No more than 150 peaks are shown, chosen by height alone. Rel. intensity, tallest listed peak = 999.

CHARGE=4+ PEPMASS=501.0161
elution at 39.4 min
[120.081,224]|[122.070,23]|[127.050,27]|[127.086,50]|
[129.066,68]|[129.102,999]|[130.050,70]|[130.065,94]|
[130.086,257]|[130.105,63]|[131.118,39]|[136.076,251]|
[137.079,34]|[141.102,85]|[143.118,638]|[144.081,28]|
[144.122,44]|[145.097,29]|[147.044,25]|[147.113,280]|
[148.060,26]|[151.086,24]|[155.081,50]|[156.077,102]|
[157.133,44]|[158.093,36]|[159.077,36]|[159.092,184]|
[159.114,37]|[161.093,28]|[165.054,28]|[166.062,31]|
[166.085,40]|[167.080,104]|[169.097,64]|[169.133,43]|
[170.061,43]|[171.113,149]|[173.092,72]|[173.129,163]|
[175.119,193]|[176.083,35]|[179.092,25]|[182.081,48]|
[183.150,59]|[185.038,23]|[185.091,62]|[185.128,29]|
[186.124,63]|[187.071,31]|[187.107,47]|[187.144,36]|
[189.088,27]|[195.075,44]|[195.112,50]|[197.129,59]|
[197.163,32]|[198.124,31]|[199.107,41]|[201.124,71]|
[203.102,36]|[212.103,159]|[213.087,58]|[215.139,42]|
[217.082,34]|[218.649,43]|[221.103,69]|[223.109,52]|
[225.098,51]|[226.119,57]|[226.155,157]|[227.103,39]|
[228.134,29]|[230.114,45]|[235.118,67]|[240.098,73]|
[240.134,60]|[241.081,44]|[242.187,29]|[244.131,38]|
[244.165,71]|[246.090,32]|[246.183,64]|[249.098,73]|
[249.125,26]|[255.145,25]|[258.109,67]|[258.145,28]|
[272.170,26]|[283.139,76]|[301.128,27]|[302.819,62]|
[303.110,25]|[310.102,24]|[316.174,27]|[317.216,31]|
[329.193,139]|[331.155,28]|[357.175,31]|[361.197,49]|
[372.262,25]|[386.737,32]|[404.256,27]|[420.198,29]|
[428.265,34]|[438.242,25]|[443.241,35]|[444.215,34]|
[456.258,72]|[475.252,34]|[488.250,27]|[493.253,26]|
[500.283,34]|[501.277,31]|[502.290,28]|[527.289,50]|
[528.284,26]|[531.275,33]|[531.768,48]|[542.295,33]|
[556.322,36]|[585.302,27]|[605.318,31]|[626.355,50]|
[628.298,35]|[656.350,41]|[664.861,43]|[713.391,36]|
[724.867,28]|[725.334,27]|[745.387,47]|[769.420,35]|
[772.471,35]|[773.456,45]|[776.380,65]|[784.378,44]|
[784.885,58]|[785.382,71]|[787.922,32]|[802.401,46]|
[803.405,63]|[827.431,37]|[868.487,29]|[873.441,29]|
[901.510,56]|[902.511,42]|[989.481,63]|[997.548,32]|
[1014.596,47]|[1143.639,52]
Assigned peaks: y(1) +K = 147.113 | y(2) +V = 246.183 | y(3) +A = 317.216 | y(3)^2 = 159.114 | y(7) = 772.471 | y(7)^2 = 386.737 | y(8) +E = 901.510 | y(9) +I = 1014.596 | y(10) +E = 1143.639 | b(2) +AV = 171.113 | y(1)-H2O = 129.102 | y(1)-NH3 = 130.086 | y(13)-NH3^2 = 713.391 | a(2) = 143.118 | int. VQE = 357.175 | int. IEGR = 456.258 | a(2) 13C = 144.122 | y(8) 13C = 902.511
Peptide candidates:
1) AVQEMNGKEIEGREIAVK	90%
PTMs: none
Chemical formula: C84H145N25O29S
Theoretical neutral mass: 2000.0361 Da
Precursor mass error: -0.4 ppm
Intensity explained: 30%
Source protein: 28 kDa ribonucleoprotein, chloroplastic (ALT_6542, A0AAN4PS04)
Measured neutral mass: 2000.035 Da
Stretches of unproven order: A1-V2, Q3-K8, G12-I15

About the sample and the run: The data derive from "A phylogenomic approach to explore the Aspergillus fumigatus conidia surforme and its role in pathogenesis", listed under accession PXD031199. Recorded for this sample: material: conidial surface peptides (trypsin shaving); medium: potato dextrose agar. Digestion was done with trypsin. Which instrument? Q Exactive HF.